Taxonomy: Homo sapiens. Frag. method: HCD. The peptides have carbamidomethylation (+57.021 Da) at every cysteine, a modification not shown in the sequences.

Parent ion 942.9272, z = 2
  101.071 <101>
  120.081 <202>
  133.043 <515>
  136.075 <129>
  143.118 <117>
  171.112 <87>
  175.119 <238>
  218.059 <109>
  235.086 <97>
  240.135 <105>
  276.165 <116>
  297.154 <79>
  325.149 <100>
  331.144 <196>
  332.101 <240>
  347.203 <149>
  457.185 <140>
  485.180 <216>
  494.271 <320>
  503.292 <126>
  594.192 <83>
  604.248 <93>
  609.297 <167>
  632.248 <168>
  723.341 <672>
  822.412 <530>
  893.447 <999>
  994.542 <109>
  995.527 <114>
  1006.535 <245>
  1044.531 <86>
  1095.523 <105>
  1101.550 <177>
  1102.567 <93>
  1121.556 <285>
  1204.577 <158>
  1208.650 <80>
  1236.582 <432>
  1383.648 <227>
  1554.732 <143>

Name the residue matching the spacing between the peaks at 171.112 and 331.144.
The spacing of 160.032 matches cysteine (C) with carbamidomethylation, whose residue mass is 160.031.

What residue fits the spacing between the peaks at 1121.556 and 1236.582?
The peaks are 115.026 apart, matching aspartate (D) with residue mass 115.027.

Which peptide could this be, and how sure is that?
GLCGNFDDIAVNDFATR (firm, 99%)

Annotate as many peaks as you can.
120.08 [imm(F)], 133.04 [imm(C(cam))], 143.12 [a2], 171.11 [b2], 175.12 [y1], 218.06 [int. CG], 276.17 [y2], 331.14 [b3], 332.10 [int. CGN], 347.20 [y3], 485.18 [b5-NH3], 494.27 [y4], 609.30 [y5], 632.25 [b6-NH3], 723.34 [y6], 822.41 [y7], 893.45 [y8], 1006.54 [y9], 1121.56 [y10], 1236.58 [y11], 1383.65 [y12], 1554.73 [y14]

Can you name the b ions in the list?
b2 and b3.

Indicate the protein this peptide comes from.
Mucin-5AC (MUC5AC, P98088), residues 1034 to 1050.